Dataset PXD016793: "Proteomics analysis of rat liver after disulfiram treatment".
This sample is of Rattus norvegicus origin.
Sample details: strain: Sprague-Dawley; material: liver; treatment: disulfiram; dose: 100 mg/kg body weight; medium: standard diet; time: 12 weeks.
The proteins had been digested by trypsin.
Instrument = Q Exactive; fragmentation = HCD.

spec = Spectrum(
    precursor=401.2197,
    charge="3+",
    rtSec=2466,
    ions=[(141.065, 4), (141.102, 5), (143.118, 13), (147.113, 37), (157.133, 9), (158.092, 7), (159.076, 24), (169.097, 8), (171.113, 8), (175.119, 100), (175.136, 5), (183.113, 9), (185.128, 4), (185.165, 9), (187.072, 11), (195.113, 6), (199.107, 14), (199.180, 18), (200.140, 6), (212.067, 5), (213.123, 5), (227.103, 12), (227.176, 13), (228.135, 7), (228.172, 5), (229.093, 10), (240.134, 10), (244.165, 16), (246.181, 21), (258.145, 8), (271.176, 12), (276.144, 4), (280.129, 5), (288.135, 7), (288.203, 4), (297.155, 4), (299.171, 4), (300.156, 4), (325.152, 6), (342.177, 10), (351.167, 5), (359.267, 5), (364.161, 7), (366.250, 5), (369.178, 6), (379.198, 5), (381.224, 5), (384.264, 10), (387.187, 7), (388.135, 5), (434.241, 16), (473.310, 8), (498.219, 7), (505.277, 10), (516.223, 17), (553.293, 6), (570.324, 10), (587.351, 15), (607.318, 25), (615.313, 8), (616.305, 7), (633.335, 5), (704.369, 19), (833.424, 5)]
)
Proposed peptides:
* KEEEVNNLVK 99%
Modified residues: none
Molecular formula: C51H88N14O19
Theoretical neutral mass: 1200.6350 Da
Precursor error: +1.9 ppm
Share of listed intensity explained: 22%
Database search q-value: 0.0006
Source protein: Peroxisomal trans-2-enoyl-CoA reductase (Pecr, Q9WVK3)
Precursor neutral mass: 1200.637 Da
Order taken from the database: K1-E2, E4-V5
Fragment assignments: 147.113 = y1 +K | 246.181 = y2 +V | 359.267 = y3 +L | 473.310 = y4 +N | 587.351 = y5 +N | 258.145 = b2 +KE | 387.187 = b3 +E | 228.172 = y2-18 | 570.324 = y5-17 | 240.134 = b2-18 | 369.178 = b3-18 | 498.219 = b4-18 | 342.177 = int NNL | 388.135 = int EEE